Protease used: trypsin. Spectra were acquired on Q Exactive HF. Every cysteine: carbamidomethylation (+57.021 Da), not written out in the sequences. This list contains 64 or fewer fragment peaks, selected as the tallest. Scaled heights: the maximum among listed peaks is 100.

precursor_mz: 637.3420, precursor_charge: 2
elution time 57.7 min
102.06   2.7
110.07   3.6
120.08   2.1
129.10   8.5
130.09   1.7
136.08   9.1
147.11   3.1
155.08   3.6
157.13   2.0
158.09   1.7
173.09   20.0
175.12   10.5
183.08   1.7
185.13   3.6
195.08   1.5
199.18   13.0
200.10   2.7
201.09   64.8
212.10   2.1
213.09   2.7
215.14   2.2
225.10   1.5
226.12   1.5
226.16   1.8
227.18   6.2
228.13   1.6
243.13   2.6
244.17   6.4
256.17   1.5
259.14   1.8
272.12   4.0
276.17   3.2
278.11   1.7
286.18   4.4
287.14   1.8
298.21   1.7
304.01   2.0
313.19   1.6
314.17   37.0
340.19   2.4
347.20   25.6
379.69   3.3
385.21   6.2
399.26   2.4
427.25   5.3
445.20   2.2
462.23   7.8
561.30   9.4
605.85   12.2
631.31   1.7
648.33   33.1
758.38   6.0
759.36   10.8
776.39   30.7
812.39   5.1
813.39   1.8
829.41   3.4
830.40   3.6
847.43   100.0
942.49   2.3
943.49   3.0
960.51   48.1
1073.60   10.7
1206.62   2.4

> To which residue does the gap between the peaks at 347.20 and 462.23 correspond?
Peak-to-peak difference 115.03; matches asparagine (N) with deamidation, residue mass 115.03.

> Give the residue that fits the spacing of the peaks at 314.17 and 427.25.
Taking the difference yields 113.08, in agreement with leucine or isoleucine (L/I), residue mass 113.08.

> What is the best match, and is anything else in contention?
AEIIAQSVN[Deamidated]ATR
Confidence: 99%

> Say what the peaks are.
175.12	y1
276.17	y2
347.20	y3
462.23	y4
561.30	y5
648.33	y6
776.39	y7
847.43	y8
960.51	y9
1073.60	y10
201.09	b2
314.17	b3
427.25	b4
158.09	y1-NH3
259.14	y2-NH3
445.20	y4-NH3
631.31	y6-NH3
758.38	y7-H2O
759.36	y7-NH3
379.69	y7-H2O++
829.41	y8-H2O
830.40	y8-NH3
942.49	y9-H2O
943.49	y9-NH3
183.08	b2-H2O
173.09	a2
286.18	a3
399.26	a4
157.13	int(IA-CO)
185.13	int(IA)
199.18	int(II-CO)
200.10	int(AQ)
215.14	int(EI-CO)
227.18	int(II)
243.13	int(EI)
287.14	int(AQS)
298.21	int(IIA)
313.19	int(IAQ)
102.06	immonium E

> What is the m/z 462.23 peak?
The annotation at m/z 462.23 is y4, which stands for the last 4 residues (NATR), charge 1+.

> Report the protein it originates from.
Probable cytosol aminopeptidase (pepA, A0ABN0BAT5), residues 144 to 155.

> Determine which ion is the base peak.
The peak at m/z 847.43 is assigned to y8, which represents the last 8 residues (AQSVNATR), charge 1+.

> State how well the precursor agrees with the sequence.
The theoretical m/z is 637.3410, which gives an error of +1.6 ppm.